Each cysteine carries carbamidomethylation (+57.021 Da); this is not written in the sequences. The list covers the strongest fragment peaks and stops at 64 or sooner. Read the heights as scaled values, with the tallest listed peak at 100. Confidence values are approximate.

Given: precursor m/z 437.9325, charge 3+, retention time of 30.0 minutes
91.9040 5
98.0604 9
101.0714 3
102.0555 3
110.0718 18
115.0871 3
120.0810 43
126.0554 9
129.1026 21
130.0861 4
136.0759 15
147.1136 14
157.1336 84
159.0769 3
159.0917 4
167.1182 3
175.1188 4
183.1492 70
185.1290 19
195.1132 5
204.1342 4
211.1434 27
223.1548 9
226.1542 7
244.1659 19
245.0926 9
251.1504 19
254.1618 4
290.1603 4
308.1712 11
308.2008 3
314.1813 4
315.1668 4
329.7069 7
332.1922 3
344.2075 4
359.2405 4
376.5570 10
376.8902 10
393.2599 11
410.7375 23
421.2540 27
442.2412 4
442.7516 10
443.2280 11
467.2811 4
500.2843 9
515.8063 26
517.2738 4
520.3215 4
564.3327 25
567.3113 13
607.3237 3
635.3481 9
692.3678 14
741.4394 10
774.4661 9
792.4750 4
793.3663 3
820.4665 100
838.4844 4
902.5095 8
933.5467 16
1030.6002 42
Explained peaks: 129.1026 = y1-18 | 130.0861 = y1-17 | 147.1136 = y1 | 157.1336 = a2 | 167.1182 = b2-18 | 183.1492 = internal LP-28 | 185.1290 = b2 | 195.1132 = internal PP | 211.1434 = internal LP | 226.1542 = y2-18 | 244.1659 = y2 | 254.1618 = internal PR | 344.2075 = y9^3 | 376.5570 = y10^3 | 376.8902 = y10^3 iso1 | 410.7375 = y7^2 | 467.2811 = y8^2 | 515.8063 = y9^2 | 564.3327 = y10^2 | 567.3113 = y5 | 820.4665 = y7 | 933.5467 = y8 | 1030.6002 = y9
Sequences that fit:
  ALPPLPRPPT[Formyl]PK [85%]
Modified residues: formylation on T10
Theoretical neutral mass: 1310.7711 Da
Precursor mass error: +3.5 ppm
Share of listed intensity explained: 62%
Bond coverage: 7 of 11
Protein match: NAD-dependent protein deacylase sirtuin-6 (SIRT6, Q8N6T7)
Residues: 285-296
Taxon: Homo sapiens
Measured neutral mass: 1310.776 Da

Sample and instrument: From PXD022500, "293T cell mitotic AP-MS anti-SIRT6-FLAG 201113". Material from Homo sapiens was analysed. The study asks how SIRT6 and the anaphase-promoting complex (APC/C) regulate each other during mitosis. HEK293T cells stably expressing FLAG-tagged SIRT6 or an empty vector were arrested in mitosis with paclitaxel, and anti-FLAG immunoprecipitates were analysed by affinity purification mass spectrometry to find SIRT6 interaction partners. Conditions of this sample: strain: HEK293T; material: cells; treatment: paclitaxel (mitotic arrest); time: mitosis; medium: DMEM with 10% fetal bovine serum; extract: anti-FLAG immunoprecipitation, in-gel digest. Enzyme: trypsin. For these measurements the instrument was Q Exactive HF and fragmentation was done by HCD.